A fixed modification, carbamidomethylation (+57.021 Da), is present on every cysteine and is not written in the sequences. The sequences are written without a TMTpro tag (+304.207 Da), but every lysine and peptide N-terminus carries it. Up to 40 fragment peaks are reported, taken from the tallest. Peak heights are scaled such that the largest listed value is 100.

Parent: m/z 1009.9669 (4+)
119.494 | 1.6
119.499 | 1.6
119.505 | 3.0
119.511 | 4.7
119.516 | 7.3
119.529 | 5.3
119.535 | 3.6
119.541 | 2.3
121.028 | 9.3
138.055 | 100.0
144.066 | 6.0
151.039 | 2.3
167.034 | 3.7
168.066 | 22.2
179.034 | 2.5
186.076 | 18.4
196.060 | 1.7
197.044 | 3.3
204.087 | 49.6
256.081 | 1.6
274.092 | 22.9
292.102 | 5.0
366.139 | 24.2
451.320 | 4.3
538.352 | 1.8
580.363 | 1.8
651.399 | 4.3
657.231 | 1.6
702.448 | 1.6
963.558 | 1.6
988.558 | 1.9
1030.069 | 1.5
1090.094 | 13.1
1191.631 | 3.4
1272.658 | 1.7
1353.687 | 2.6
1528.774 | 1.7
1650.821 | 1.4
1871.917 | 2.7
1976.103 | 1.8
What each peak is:
y1 +K: 451.320
y2 +E: 580.363
y3 +A: 651.399
oxonium HexNAc fragment: 138.055
oxonium HexNAc fragment: 144.066
oxonium HexNAc-2H2O: 168.066
oxonium HexNAc-H2O: 186.076
oxonium HexNAc: 204.087
oxonium NeuAc-H2O: 274.092
oxonium NeuAc: 292.102
oxonium HexHexNAc: 366.139
oxonium HexHexNAcNeuAc: 657.231
Y0 2+: 988.558
Y1 2+: 1090.094
Y2 2+: 1191.631
Y3 2+: 1272.658
Y4 2+: 1353.687
Y0: 1976.103
Top hit: N(HexNAc4Hex5Fuc1NeuAc1)MTLFSDLVAEK with an M+1 precursor
Posterior probability: 90%
Formula: C155[13C]14H277N21[15N]4O83S
Share of listed intensity explained: 81%
Bond coverage: 3 of 11
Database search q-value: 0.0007
Organism: Homo sapiens
Measured neutral mass: 4035.838 Da (M+1 peak)

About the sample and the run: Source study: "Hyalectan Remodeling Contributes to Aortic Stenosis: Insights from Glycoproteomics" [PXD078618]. Sample organism: Homo sapiens. Conditions of this sample: material: aortic valve leaflet; extract: guanidine HCl extract, glycopeptide enriched (HILIC-Z); multiplexed groups: control valve, noncalcified and calcified regions of diseased valve, pooled reference. Digested with trypsin. Measured on Orbitrap Ascend (HCD).